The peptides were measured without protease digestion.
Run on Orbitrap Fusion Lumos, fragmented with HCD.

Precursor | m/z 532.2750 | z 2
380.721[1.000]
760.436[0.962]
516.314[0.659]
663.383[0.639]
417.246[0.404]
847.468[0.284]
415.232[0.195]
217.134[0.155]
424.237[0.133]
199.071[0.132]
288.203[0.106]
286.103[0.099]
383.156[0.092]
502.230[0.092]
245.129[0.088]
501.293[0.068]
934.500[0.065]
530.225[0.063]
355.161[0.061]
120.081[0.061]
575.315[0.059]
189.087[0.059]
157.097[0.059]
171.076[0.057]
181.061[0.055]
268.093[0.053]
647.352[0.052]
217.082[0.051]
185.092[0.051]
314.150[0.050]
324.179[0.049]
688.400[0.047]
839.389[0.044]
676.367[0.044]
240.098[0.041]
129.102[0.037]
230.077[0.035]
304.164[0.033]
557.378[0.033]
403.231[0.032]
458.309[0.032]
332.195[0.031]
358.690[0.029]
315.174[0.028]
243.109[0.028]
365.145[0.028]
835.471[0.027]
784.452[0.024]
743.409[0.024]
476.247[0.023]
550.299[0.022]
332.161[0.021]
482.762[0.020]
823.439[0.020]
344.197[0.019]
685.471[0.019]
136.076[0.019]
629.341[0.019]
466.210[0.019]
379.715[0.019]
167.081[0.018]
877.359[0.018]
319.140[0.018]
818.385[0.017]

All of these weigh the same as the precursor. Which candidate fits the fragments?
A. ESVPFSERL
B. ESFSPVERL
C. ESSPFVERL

Candidate C: ESSPFVERL.

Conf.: 0.99
Labelled peaks: 288.20 (y2) | 417.25 (y3) | 516.31 (y4) | 663.38 (y5) | 332.20 (y5^2) | 760.44 (y6) | 380.72 (y6^2) | 847.47 (y7) | 424.24 (y7^2) | 934.50 (y8) | 217.08 (b2) | 743.41 (y6-NH3) | 415.23 (y7-H2O^2) | 199.07 (b2-H2O) | 286.10 (b3-H2O) | 383.16 (b4-H2O) | 530.23 (b5-H2O) | 189.09 (a2) | 157.10 (internal SP-CO) | 167.08 (internal SP-H2O) | 185.09 (internal SP) | 217.13 (internal PF-CO) | 245.13 (internal PF) | 314.15 (internal SPF-H2O) | 332.16 (internal SPF) | 344.20 (internal PFV) | 629.34 (internal PFVER) | 120.08 (imm. F)
Further peaks fit a co-eluting peptide: DNFLVEATR [z=2] - 230.08 (b2) | 476.25 (y4) | 575.32 (y5) | 688.40 (y6) | 835.47 (y7)